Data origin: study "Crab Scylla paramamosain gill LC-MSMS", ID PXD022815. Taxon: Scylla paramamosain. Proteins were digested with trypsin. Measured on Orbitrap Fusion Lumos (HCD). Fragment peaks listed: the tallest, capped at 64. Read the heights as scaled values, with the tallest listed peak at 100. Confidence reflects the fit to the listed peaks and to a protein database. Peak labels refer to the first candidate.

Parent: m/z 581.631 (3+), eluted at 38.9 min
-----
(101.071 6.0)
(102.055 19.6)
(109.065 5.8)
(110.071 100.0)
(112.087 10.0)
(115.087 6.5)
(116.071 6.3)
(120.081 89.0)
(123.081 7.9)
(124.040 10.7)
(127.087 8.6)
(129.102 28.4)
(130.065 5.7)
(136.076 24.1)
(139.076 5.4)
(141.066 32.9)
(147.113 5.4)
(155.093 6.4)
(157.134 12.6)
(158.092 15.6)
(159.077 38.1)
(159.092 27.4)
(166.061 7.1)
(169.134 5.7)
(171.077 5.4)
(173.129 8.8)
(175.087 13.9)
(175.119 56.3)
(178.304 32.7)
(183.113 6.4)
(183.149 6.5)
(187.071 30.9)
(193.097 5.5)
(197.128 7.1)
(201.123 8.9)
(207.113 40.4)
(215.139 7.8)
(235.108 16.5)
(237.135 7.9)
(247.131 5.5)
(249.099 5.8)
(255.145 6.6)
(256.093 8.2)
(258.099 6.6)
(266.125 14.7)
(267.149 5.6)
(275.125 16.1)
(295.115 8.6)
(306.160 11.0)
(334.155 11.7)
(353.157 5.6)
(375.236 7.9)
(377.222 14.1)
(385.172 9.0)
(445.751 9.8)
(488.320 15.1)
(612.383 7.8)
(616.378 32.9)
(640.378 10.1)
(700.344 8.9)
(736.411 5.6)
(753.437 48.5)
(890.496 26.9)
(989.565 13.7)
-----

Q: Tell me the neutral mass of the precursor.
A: Applying (m/z − 1.00728) × 3 yields 1741.871 Da.

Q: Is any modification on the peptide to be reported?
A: No, there is none to report.

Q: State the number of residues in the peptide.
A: Residues: 14.

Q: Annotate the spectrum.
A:
y1	175.119
y3	375.236
y4	488.320
y5	616.378
y6	753.437
y6^2	377.222
y7	890.496
y7^2	445.751
y8	989.565
b2	187.071
y1-17	158.092
y6-17	736.411
b3-18	256.093
a2	159.077
TV-28 internal	173.129
TV-18 internal	183.113
LT-18 internal	197.128
TV internal	201.123
SF-28 internal	207.113
LT internal	215.139
SF internal	235.108
VH internal	237.135
HH-28 internal	247.131
HQ internal	266.125
HH internal	275.125
FW-28 internal	306.160
FW internal	334.155
imm. Q	101.071
imm. E	102.055
imm. H	110.071
imm. R-17	112.087
imm. F	120.081
imm. W	159.092

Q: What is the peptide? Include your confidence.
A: {"GESFFWVHHQLTVR": 0.99}

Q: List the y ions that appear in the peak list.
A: y1, y3, y4, y5, y6, y7 and y8.

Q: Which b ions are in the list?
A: b2.

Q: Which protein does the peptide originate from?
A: Tyrosinase copper-binding domain-containing protein (O3P69_015331, A0AAW0T4M2), residues 270 to 283; number of other genes with the same peptide: 6.

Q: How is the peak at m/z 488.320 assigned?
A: Ion: y4. m/z: 488.320. Corresponds to the last 4 residues (LTVR), charge 1+.